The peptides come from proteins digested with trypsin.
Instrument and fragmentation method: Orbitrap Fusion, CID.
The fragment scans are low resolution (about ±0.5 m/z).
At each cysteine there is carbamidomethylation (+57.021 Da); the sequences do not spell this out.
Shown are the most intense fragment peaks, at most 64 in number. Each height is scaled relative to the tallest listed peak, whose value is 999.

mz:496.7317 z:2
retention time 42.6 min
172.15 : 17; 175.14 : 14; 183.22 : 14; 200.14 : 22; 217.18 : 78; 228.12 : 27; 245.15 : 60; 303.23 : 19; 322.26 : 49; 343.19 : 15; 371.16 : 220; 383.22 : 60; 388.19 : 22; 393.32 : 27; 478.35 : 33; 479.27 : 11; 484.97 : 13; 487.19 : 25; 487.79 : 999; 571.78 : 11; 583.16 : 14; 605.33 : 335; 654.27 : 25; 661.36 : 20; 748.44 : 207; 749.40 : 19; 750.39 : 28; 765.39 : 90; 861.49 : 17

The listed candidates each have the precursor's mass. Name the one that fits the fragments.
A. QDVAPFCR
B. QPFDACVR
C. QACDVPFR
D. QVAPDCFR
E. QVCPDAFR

E fits best.

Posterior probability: 0.99
Interpreted peaks: p-18^2 (487.79), y5 (605.33), b3-17 (371.16), y6-17 (748.44), y6 (765.39), y6^2 (383.22), y2 (322.26), b2 (228.12), y3 (393.32), b6-17 (654.27), b3 (388.19), a2 (200.14), y6-17 isotope (749.40), y1 (175.14)